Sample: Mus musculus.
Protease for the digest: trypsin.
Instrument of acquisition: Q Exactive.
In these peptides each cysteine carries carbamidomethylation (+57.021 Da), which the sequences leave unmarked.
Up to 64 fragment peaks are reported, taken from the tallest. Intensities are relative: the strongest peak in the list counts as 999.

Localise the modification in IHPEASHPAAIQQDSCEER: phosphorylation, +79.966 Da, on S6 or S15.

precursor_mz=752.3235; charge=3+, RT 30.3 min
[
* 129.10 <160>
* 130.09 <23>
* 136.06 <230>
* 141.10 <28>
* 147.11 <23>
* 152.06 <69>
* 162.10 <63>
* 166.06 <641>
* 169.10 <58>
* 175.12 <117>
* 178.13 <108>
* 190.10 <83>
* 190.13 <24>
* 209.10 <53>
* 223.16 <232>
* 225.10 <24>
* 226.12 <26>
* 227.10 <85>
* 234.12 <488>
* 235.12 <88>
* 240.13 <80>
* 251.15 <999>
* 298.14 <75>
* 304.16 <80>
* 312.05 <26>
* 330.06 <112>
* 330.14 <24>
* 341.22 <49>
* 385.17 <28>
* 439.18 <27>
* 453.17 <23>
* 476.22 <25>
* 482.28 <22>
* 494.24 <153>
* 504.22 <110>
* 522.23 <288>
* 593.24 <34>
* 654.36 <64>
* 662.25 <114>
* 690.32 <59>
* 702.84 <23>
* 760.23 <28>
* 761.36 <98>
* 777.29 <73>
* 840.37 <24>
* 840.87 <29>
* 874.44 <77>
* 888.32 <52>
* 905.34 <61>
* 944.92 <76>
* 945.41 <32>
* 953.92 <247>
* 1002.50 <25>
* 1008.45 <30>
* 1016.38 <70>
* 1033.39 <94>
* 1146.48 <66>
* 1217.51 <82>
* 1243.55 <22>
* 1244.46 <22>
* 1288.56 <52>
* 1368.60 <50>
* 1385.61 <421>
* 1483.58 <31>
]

IHPEASHPAAIQQDS[Phospho]CEER, with S15 as the site. Ion(s) y5 at 760.23, y9 at 1244.46 and y12 at 1483.58: match for S15, no match for S6.

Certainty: 0.99
Peaks accounted for:
- y1, 175.12
- y2, 304.16
- y4, 593.24
- y5, 760.23
- y9, 1244.46
- y12, 1483.58
- b2, 251.15
- y6-H3PO4, 777.29
- y7-H3PO4, 905.34
- y7-H3PO4(2+), 453.17
- y9-H3PO4, 1146.48
- y10-H3PO4, 1217.51
- y11-H3PO4, 1288.56
- y12-H3PO4, 1385.61
- y15-H3PO4(2+), 840.87
- y17-H3PO4(2+), 953.92
- a2, 223.16
- internal PA-CO, 141.10
- internal PA, 169.10
- internal SH, 225.10
- internal PE, 227.10
- internal PAA, 240.13
- internal PEA, 298.14
- internal PEAS, 385.17
- internal PEASH, 522.23